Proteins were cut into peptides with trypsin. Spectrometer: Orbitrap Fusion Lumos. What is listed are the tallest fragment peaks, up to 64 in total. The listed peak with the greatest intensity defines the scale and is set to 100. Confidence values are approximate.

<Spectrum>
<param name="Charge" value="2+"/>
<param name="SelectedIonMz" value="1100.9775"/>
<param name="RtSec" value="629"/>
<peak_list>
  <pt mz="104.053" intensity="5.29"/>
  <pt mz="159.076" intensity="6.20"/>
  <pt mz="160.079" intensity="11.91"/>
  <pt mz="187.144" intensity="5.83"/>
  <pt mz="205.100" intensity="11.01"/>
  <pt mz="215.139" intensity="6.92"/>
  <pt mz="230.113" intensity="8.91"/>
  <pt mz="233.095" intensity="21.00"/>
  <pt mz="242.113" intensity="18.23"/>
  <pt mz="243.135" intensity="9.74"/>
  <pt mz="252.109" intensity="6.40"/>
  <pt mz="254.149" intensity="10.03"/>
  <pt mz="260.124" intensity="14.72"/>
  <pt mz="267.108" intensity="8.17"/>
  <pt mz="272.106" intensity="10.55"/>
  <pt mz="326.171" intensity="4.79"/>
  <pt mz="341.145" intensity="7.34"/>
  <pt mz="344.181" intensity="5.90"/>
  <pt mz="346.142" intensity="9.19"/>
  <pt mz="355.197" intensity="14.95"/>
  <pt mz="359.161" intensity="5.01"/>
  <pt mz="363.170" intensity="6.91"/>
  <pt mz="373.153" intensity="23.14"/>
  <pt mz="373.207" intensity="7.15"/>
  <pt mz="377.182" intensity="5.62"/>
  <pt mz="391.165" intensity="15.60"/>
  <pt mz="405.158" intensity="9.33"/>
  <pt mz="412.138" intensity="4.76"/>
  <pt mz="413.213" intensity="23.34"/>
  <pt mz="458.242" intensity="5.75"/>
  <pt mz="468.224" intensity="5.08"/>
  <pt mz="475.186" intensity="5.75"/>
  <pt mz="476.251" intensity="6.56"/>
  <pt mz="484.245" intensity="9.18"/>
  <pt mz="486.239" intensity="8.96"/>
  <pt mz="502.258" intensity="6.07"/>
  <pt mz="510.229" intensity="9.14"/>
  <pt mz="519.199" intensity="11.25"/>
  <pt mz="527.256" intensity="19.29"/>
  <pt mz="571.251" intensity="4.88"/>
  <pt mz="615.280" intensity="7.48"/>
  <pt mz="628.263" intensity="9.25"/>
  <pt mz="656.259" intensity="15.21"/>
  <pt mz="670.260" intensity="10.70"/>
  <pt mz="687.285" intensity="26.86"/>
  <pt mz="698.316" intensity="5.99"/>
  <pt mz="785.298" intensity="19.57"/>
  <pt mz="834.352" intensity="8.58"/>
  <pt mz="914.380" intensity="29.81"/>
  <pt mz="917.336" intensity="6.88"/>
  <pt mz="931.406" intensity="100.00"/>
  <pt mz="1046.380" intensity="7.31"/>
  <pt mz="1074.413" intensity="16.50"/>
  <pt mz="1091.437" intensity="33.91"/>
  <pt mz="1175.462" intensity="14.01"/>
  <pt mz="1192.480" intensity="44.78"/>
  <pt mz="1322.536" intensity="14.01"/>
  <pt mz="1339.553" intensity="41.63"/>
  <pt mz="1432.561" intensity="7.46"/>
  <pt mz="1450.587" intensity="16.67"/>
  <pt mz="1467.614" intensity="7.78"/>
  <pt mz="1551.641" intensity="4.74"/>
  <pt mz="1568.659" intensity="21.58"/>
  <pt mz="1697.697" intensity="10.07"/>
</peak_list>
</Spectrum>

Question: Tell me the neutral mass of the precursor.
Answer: (m/z − 1.00728) × 2 = 2199.940 Da.

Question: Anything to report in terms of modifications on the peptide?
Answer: Yes. To be listed: carbamidomethylation on C11 and carbamidomethylation on C14.

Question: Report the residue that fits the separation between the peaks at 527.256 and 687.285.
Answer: Subtraction gives 160.029, which matches the residue mass of cysteine (C) with carbamidomethylation (160.031).

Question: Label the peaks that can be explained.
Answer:
mz,ion
104.053,immonium M
159.076,internal TG
187.144,internal TL-28
205.100,a2
215.139,internal TL
230.113,internal TQ
233.095,b2
242.113,internal TGT-18
243.135,internal LE
252.109,internal NH
260.124,internal TGT
267.108,internal HE
272.106,b3-18
326.171,internal TLE-18
344.181,internal TLE
363.170,a4
373.153,b4-18
373.207,internal TGTL
377.182,internal TQF
391.165,b4
405.158,internal C[Carbamidomethyl]PF
412.138,internal C[Carbamidomethyl]NH
413.213,y3
486.239,b5-18
510.229,y4-17
519.199,internal PFC[Carbamidomethyl]N
527.256,y4
615.280,b6-18
656.259,internal PFC[Carbamidomethyl]NH
670.260,y5-17
687.285,y5
785.298,internal PFC[Carbamidomethyl]NHE
834.352,y6
914.380,y7-17
931.406,y7
1074.413,y8-17
1091.437,y8
1175.462,y9-17
1192.480,y9
1322.536,y10-17
1339.553,y10
1450.587,y11-17
1467.614,y11
1551.641,y12-17
1568.659,y12
1697.697,y13

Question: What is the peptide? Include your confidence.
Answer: {"MTGTLETQFTC[Carbamidomethyl]PFC[Carbamidomethyl]NHEK": 0.99}

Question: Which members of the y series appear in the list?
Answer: y3, y4, y5, y6, y7, y8, y9, y10, y11, y12 and y13.

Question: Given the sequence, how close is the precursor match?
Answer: The m/z calculates to 1100.9766, so the error is +0.8 ppm.

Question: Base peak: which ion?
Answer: m/z 931.406 = y7; the last 7 residues (PFCNHEK), charge 1+.

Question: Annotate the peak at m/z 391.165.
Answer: You are looking at b4 at m/z 391.165, which corresponds to the first 4 residues (MTGT), charge 1+.